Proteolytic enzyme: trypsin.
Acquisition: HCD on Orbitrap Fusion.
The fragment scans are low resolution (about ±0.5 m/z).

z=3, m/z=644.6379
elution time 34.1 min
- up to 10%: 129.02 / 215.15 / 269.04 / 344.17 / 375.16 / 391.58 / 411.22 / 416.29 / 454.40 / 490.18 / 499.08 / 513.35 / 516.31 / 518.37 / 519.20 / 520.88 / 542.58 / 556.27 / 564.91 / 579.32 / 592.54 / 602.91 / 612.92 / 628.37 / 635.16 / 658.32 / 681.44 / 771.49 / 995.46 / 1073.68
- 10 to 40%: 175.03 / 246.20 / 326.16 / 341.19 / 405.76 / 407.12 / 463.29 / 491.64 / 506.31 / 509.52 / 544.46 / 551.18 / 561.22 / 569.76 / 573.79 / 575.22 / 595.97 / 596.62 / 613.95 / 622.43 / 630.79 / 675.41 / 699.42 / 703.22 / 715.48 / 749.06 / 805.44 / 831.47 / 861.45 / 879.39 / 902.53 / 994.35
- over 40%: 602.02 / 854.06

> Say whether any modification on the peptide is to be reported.
No, nothing to report.

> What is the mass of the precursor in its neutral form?
The expression (m/z − 1.00728) × 3 evaluates to 1930.892 Da.

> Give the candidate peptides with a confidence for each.
GAPPLVHHEDGFNADEAR
Match probability: 99%

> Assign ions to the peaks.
{"b2": 129.02, "y1": 175.03, "y2": 246.20, "y3": 375.16, "y4": 490.18, "b11 2+": 556.27, "y5": 561.22, "y15 3+": 569.76, "y16 3+": 602.02, "y11 2+": 630.79, "y6-NH3": 658.32, "y6": 675.41, "y12 2+": 699.42, "y13 2+": 749.06, "y14 2+ or y7-NH3": 805.44, "y15 2+": 854.06, "y8-H2O": 861.45, "y8": 879.39, "y16 2+": 902.53, "y9": 994.35, "y9 13C": 995.46}

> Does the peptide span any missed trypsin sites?
It has none.